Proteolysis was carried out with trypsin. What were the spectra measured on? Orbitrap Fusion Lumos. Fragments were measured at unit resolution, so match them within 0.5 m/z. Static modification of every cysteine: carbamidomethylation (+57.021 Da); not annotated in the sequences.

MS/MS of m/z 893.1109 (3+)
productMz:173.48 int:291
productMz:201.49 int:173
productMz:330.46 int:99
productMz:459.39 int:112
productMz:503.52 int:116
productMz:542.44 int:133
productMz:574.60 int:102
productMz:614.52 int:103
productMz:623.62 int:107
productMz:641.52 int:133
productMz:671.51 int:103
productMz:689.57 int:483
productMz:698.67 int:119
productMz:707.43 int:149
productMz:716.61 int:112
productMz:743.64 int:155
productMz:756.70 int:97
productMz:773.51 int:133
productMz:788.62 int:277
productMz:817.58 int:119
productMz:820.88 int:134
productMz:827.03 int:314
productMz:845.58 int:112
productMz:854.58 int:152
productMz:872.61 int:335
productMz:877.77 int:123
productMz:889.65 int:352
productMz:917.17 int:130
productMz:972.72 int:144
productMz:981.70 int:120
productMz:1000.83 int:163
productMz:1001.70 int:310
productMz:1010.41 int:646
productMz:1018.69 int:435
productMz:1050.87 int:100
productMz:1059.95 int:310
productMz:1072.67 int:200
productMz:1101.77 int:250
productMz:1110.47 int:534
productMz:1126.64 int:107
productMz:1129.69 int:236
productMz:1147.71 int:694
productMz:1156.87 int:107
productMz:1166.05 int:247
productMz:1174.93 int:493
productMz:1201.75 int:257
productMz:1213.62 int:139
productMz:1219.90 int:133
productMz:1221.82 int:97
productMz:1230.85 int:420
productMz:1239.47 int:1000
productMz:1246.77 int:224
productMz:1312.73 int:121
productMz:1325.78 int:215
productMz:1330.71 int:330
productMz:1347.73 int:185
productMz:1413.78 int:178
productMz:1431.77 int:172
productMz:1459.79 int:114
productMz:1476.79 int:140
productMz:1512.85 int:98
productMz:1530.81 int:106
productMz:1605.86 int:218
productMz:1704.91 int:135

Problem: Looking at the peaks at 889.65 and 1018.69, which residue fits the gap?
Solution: Observed 129.04, residue mass 129.04, matched to glutamate (E).

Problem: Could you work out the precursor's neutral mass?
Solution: The calculation (m/z − 1.00728) × 3 returns 2676.311 Da.

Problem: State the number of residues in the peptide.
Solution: Residue count: 24.

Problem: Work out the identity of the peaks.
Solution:
330.46 → b6(2+) or b3
459.39 → b4
503.52 → y4
542.44 → b5-H2O
574.60 → y10(2+)
614.52 → y5-H2O
641.52 → b6-H2O
671.51 → y6-H2O
689.57 → y6
716.61 → b13(2+) or b7
788.62 → y7
845.58 → b8
872.61 → y8-NH3
889.65 → y8
917.17 → y16(2+)
972.72 → y17-H2O(2+)
981.70 → y17(2+)
1010.41 → y18(2+)
1018.69 → y9
1050.87 → y19-H2O(2+)
1059.95 → y19(2+)
1072.67 → b10
1110.47 → y20(2+)
1129.69 → y10-H2O
1147.71 → y10
1174.93 → y21(2+)
1201.75 → b11 or b22(2+)
1239.47 → y22(2+)
1246.77 → y11
1312.73 → b12-H2O
1330.71 → b12
1347.73 → y12
1413.78 → b13-H2O
1431.77 → b13
1459.79 → y13-NH3
1476.79 → y13
1512.85 → b14-H2O
1530.81 → b14
1605.86 → y14
1704.91 → y15

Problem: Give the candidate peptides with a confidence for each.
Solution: TVEETVGEKVEETVEETVGEKVEK, probability 99%